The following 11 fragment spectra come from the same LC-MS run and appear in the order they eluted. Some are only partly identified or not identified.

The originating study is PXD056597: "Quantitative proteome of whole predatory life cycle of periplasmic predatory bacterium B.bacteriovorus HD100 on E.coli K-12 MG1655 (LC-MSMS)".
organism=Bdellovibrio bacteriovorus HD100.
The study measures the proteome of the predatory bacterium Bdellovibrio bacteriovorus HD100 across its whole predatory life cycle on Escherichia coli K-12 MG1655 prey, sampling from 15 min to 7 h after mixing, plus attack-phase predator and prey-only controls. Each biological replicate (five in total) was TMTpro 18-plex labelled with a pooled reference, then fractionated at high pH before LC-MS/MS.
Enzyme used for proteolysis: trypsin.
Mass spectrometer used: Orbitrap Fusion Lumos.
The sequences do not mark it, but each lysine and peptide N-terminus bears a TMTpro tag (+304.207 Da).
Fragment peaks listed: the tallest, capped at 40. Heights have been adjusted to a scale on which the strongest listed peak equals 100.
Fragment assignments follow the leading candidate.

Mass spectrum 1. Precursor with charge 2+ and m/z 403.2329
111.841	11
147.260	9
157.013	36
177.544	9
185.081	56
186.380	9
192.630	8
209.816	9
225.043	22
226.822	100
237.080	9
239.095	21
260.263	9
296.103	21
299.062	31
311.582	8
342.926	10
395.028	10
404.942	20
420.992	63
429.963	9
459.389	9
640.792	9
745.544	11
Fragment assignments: nothing assigned
Leading candidate: no reliable match

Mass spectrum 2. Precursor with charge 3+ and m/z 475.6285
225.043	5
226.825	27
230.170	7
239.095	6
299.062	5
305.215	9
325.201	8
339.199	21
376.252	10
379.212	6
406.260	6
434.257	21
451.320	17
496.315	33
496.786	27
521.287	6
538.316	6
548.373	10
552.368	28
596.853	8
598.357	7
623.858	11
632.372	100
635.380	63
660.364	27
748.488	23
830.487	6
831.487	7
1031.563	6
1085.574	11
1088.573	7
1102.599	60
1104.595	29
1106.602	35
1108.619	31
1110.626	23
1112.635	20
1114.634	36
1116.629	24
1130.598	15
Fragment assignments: 305.215: tag ion, 339.199: b3++, 379.212: b4-NH3++, 406.260: a1+, 434.257: b1+, 451.320: y1+, 496.315: y6++, 521.287: b2+, 552.368: y2+, 660.364: b3-NH3+, 748.488: y4+
Leading candidate: ESRPVTK
Reliability: 80%

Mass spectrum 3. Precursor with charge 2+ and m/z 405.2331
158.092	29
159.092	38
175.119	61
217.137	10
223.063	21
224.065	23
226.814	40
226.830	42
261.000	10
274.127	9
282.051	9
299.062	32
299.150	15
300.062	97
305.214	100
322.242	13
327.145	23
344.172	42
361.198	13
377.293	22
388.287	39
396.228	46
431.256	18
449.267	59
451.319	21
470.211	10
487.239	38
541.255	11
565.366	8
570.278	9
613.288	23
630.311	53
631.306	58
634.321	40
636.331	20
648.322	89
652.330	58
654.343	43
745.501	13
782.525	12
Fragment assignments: nothing assigned
Leading candidate: no peptide assigned

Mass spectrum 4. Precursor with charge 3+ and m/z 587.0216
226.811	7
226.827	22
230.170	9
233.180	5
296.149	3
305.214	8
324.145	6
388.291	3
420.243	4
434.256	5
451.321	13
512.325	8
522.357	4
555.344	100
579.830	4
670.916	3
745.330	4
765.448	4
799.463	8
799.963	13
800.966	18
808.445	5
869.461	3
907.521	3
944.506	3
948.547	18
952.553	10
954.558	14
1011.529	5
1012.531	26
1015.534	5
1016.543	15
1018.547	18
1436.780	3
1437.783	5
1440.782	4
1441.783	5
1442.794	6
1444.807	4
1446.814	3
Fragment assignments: 305.214: tag ion, 420.243: b1+, 451.321: y1+, 808.445: y4+, 907.521: y5+
Leading candidate: DKVNQDK
Reliability: 80%

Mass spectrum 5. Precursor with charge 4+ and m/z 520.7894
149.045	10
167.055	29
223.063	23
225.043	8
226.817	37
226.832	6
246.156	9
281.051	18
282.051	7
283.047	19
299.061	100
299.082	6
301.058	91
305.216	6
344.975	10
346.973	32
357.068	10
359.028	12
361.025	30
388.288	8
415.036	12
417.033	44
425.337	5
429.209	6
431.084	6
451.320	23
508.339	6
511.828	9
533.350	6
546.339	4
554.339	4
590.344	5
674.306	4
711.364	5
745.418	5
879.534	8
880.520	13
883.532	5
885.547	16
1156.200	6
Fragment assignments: nothing assigned
Leading candidate: unidentified

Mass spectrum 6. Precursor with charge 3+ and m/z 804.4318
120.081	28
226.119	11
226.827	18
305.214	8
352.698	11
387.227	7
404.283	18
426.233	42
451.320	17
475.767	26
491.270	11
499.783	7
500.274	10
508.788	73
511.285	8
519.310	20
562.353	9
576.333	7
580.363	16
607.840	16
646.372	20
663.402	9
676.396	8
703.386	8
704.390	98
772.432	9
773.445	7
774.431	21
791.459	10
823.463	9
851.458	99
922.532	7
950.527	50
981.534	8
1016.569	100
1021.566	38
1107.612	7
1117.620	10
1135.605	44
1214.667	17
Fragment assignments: 120.081: imm. F, 305.214: tag ion, 404.283: b1+, 451.320: y1+, 519.310: b2+, 562.353: y2-H2O+, 576.333: b3+, 580.363: y2+, 676.396: a4+, 704.390: b4+, 823.463: a5+, 851.458: b5+
Leading candidate: VDGQFIANPTPQQMEK
Reliability: 90%
Precursor mass error: -3.2 ppm; Matched intensity: 36%; Backbone bonds with an ion: 7 of 15; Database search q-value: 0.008; Order taken from the database: I6-M14

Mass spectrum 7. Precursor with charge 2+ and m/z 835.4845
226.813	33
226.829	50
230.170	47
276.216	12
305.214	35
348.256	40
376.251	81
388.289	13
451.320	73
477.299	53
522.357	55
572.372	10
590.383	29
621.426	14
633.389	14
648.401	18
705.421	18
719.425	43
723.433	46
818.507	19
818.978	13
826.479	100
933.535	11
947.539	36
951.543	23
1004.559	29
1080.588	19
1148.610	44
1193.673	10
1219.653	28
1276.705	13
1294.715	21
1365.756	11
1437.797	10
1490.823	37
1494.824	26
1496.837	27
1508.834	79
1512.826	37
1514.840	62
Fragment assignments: 305.214: tag ion, 451.320: y1+, 648.401: y4-H2O+, 719.425: b4+, 826.479: prec-H2O++, 933.535: y7-H2O+, 951.543: y7+, 1004.559: b7+, 1219.653: b10+
Leading candidate: ELTAGEVASGK
Reliability: 50%

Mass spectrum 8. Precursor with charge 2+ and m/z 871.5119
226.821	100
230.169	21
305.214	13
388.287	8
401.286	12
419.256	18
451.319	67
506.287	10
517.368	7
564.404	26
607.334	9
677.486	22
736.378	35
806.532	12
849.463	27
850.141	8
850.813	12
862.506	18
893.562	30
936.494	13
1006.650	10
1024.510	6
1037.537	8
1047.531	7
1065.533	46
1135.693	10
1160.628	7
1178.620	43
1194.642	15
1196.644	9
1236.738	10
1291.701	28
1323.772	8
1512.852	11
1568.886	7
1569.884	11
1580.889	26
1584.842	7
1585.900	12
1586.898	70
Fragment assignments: 305.214: tag ion, 451.319: y1+, 564.404: y2+, 677.486: y3+, 806.532: y4+, 862.506: prec-H2O++, 936.494: b5+, 1037.537: a6+, 1047.531: b6-H2O+, 1065.533: b6+, 1178.620: b7+, 1291.701: b8+
Leading candidate: ERMSQELIK
Reliability: 50%

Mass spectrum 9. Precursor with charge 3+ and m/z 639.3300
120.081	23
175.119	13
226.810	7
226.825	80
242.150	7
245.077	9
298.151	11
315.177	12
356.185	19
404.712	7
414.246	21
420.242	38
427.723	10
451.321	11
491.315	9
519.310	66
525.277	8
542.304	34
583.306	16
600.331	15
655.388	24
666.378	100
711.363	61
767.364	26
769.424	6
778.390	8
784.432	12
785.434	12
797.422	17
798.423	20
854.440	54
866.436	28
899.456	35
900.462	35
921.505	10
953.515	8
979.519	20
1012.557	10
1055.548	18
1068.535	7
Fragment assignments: nothing assigned
Leading candidate: unidentified

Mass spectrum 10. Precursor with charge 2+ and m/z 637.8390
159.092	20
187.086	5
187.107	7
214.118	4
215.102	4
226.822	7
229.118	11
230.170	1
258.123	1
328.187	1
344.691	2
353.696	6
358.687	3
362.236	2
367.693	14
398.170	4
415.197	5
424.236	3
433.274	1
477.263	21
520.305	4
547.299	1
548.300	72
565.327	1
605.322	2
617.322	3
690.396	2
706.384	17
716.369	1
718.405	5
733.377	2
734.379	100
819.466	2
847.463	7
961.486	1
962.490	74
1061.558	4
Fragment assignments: nothing assigned
Leading candidate: unidentified

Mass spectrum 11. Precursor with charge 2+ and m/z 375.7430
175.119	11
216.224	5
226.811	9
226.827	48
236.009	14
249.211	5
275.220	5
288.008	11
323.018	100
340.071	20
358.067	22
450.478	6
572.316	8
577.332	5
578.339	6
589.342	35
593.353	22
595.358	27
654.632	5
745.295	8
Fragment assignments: nothing assigned
Leading candidate: unassigned